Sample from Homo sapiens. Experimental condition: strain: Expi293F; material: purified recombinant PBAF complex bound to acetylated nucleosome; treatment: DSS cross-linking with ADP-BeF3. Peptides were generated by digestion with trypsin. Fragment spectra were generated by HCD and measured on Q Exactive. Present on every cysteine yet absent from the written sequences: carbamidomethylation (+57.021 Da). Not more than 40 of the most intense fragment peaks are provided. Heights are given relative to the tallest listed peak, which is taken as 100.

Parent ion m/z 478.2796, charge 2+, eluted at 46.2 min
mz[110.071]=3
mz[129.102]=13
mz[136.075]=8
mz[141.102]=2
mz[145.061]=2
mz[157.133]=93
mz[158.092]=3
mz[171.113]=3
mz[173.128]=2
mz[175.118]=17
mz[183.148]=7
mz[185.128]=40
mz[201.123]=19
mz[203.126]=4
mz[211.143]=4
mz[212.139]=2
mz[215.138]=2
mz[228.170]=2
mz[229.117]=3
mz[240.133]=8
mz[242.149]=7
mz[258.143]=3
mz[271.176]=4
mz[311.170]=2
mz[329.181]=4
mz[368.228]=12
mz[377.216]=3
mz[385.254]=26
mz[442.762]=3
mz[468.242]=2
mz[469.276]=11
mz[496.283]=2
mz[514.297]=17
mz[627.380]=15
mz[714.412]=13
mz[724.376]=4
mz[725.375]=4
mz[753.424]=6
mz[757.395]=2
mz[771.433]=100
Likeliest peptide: ALGSLEPLR (confidence 0.99)
Modifications: none | Formula: C42H74N12O13 | Precursor mass error: -5.4 ppm | Taxon: Homo sapiens | Cleavage: one end was not made by the enzyme | Residues the ladder does not order: P7-L8
Annotated peaks:
175.118 y1
385.254 y3
514.297 y4
627.380 y5
714.412 y6
771.433 y7
442.762 y8^2
185.128 b2
242.149 b3
329.181 b4
158.092 y1-NH3
271.176 y2-NH3
368.228 y3-NH3
496.283 y4-H2O
753.424 y7-H2O
377.216 y7-H2O^2
311.170 b4-H2O
157.133 a2
469.276 parent-H2O^2
145.061 GS internal
171.113 LG internal
173.128 SL-CO internal
183.148 PL-CO internal
201.123 SL internal
211.143 PL internal
240.133 LGS-H2O internal
258.143 LGS internal